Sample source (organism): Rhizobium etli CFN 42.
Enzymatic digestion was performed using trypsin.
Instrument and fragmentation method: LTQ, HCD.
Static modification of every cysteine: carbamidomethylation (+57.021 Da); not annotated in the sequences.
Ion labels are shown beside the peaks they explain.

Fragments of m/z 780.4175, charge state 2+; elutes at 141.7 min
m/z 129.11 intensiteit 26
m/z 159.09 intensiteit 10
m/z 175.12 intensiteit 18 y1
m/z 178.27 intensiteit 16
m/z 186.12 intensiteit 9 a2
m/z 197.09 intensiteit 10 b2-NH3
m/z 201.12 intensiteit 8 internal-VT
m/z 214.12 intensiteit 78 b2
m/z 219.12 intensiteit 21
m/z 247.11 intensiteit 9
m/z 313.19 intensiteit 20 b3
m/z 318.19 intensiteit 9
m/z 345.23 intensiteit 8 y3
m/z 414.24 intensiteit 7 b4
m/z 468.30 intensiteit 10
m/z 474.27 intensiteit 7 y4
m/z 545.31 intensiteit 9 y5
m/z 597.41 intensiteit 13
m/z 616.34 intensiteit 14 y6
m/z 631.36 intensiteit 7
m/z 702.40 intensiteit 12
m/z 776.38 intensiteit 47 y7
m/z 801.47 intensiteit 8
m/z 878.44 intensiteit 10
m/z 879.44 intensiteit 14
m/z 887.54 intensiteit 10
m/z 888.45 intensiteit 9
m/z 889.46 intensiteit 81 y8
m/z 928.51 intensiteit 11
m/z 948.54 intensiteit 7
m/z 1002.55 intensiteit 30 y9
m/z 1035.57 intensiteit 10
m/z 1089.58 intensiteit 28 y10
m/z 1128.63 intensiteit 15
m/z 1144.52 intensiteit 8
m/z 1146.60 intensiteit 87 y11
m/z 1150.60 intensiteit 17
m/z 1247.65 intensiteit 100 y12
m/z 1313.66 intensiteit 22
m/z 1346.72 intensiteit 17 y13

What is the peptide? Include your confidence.
VNVTGSILCAAEAVR [0.99]

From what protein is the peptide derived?
Oxidoreductase protein (RHE_CH03884, Q2K3F6), residues 113 to 127.